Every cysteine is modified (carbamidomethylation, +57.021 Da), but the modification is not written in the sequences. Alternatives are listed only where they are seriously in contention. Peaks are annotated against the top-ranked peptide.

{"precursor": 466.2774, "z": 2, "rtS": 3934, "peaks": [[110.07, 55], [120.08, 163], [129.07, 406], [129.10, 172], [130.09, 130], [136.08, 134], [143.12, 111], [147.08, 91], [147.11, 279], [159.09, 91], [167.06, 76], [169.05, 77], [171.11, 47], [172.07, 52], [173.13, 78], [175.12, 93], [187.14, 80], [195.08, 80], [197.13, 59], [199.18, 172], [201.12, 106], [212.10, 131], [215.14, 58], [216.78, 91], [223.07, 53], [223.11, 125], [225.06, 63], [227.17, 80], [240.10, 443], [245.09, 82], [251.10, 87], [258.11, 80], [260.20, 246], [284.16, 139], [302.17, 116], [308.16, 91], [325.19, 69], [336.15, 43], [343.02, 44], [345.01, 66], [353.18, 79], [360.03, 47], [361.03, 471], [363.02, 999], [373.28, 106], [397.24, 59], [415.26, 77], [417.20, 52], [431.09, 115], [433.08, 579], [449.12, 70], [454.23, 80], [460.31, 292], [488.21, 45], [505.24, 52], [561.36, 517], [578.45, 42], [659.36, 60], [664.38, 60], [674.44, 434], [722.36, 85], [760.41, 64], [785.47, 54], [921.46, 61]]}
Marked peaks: y1 (147.11), y2 (260.20), y3 (373.28), y4 (460.31), y5 (561.36), y6 (674.44), b2 (258.11), y1-H2O (129.10), y1-NH3 (130.09), y7-NH3 (785.47), b2-H2O (240.10), b3-H2O (353.18), b4-H2O (454.23), internal LTS-H2O (284.16), internal LTS (302.17), internal LTSL (415.26)
Call: EQLTSLLK
Estimated confidence: firm, 99%
Modifications: none
Monoisotopic mass: 930.5386 Da
Mass error: +1.8 ppm
Intensity explained: 35%
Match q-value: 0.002
Precursor neutral mass: 930.540 Da
Stretches of unproven order: E1-Q2

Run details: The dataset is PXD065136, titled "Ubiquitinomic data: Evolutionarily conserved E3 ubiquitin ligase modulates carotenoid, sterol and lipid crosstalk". The biological source of the sample is Phaffia rhodozyma. Proteins were proteolysed with trypsin. Precursors were fragmented using HCD; instrument: Q Exactive HF-X.